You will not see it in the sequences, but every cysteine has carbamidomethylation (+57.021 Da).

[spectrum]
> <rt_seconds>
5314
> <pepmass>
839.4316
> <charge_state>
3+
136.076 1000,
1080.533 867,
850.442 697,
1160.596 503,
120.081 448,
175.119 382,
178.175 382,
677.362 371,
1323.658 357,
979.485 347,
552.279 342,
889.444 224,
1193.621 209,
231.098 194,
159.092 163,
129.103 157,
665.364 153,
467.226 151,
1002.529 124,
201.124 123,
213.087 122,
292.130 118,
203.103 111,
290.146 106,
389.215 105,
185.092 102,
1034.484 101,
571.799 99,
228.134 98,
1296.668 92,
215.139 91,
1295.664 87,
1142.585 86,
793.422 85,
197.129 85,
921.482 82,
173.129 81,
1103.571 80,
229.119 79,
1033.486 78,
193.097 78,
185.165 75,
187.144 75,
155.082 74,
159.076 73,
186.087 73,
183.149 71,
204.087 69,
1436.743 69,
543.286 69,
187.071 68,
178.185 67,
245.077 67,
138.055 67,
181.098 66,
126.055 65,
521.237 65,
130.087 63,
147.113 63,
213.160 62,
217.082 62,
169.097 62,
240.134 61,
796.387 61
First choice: DITHPIPDLTGYITEGQIYVDR
Probability: 99%
Modified residues: none
Elemental formula: C113H174N28O37
Matched intensity: 73%
Backbone bonds with an ion: 17 of 21
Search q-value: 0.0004
Measured neutral mass: 2515.273 Da
Fragment annotation: 136.076 immonium Y, 159.076 internal-TG, 175.119 y1, 185.092 internal-PD-CO, 186.087 internal-GQ, 187.071 internal-EG, 187.144 internal-IT-CO, 197.129 internal-IT-H2O, 201.124 a2, 203.103 internal-TE-CO, 213.087 internal-PD, 215.139 internal-IT, 229.119 b2, 231.098 internal-TE, 290.146 y2, 389.215 y3, 467.226 b4, 543.286 b10-H2O 2+, 552.279 y4, 571.799 b11-H2O 2+, 665.364 y5, 677.362 b6, 793.422 y6, 850.442 y7, 889.444 b8, 979.485 y8, 1002.529 b9, 1080.533 y9, 1103.571 b10, 1142.585 b11-H2O, 1160.596 b11, 1193.621 y10, 1295.664 a12, 1296.668 a12 iso1, 1323.658 b12, 1436.743 b13

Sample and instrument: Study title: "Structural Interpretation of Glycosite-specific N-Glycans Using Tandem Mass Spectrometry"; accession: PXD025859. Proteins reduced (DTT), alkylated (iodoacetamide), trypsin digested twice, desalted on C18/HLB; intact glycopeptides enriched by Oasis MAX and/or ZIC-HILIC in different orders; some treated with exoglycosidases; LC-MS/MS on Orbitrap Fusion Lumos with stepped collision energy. Experimental condition: organism: Mus musculus; material: brain; treatment: sialidase. Digestion protease: trypsin. Instrument: Orbitrap Fusion Lumos (fragmentation by HCD).